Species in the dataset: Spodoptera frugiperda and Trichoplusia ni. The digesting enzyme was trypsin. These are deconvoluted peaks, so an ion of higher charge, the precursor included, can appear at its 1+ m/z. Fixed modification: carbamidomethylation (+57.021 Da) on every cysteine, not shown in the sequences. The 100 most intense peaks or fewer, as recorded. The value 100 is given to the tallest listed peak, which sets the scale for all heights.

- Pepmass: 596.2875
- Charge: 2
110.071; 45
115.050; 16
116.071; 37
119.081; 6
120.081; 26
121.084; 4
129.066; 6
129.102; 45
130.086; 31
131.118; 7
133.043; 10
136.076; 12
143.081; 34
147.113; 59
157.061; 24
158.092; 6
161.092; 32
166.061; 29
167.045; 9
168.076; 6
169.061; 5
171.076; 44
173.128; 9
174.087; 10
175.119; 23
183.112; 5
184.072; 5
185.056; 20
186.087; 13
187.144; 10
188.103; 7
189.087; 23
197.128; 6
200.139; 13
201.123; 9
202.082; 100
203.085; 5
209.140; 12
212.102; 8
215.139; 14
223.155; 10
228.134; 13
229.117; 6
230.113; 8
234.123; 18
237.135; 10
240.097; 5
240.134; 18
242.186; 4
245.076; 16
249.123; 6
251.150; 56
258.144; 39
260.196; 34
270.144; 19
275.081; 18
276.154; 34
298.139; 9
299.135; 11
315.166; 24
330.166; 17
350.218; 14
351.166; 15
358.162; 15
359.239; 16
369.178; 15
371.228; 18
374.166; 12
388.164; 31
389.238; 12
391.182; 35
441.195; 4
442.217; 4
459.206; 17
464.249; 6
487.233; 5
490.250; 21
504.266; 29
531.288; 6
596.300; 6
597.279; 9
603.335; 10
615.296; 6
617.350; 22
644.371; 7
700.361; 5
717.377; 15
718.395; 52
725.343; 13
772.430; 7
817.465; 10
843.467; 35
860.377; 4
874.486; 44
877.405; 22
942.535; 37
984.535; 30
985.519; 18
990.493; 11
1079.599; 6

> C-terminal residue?
Residue: lysine (K).

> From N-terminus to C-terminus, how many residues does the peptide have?
10 amino acid residues.

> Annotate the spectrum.
y1-H2O = 129.102, y1-NH3 = 130.086, C(cam) immonium = 133.043, y1 = 147.113, a2 = 174.087, b2-H2O = 184.072, b2-NH3 = 185.056, b2 = 202.082, b2 13C = 203.085, y2-H2O = 258.144, y2 = 276.154, b3-NH3 = 298.139, b3 = 315.166, int. NLC = 388.164, y3 = 391.182, y8-NH3++ = 487.233, y4 = 490.250, y5 = 603.335, y6 = 717.377, y7-NH3 = 860.377, y7 = 877.405, y8 = 990.493

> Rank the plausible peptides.
SNLCNLVDEK
Chance of being right: 99%

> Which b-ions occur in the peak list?
b2 and b3.